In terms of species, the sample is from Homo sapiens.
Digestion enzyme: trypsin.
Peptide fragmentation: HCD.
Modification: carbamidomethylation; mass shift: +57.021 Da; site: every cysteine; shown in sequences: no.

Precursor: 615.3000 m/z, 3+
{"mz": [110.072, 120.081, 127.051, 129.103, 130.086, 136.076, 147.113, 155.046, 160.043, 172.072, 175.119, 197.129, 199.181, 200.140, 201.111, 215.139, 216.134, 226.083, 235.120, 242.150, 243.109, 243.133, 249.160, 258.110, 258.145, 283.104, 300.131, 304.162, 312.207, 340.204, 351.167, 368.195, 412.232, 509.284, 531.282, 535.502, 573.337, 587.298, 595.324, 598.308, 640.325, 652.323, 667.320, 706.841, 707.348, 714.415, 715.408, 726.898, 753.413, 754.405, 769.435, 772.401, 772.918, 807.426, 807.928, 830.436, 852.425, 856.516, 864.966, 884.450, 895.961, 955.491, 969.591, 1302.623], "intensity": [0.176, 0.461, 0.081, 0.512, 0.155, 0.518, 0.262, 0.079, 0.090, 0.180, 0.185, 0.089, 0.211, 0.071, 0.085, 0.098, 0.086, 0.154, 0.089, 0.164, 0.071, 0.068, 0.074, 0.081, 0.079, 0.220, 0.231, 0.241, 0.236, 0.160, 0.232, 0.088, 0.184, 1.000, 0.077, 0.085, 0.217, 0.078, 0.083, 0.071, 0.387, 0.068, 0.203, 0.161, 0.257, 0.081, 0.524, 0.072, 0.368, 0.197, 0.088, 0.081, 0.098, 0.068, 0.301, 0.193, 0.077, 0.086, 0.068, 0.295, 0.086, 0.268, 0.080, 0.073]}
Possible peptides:
#1 GNQLQEFAAMLMPHQK at M+1	45%
#2 GNQLQ(deam)EFAAMLMPHQK	40%
Protein match: COP9 signalosome complex subunit 4 (COPS4, Q9BT78)
Species: Homo sapiens
Measured neutral mass: 1842.878 Da (M+1 peak)
Annotation, taking the likeliest candidate: 110.072 -> H immonium, 120.081 -> F immonium, 129.103 -> y1-H2O, 130.086 -> y1-NH3, 147.113 -> y1, 155.046 -> b2-NH3, 172.072 -> b2, 235.120 -> PH internal, 242.150 -> QL internal, 243.109 -> NQ internal, 258.110 -> QE internal, 258.145 -> y2-NH3, 283.104 -> b3-NH3, 300.131 -> b3, 412.232 -> y3, 509.284 -> y4, 587.298 -> y10++, 640.325 -> y5, 706.841 -> y12-H2O++, 707.348 -> y12-H2O++ 13C, 753.413 -> y6, 772.401 -> y13++, 884.450 -> y7, 955.491 -> y8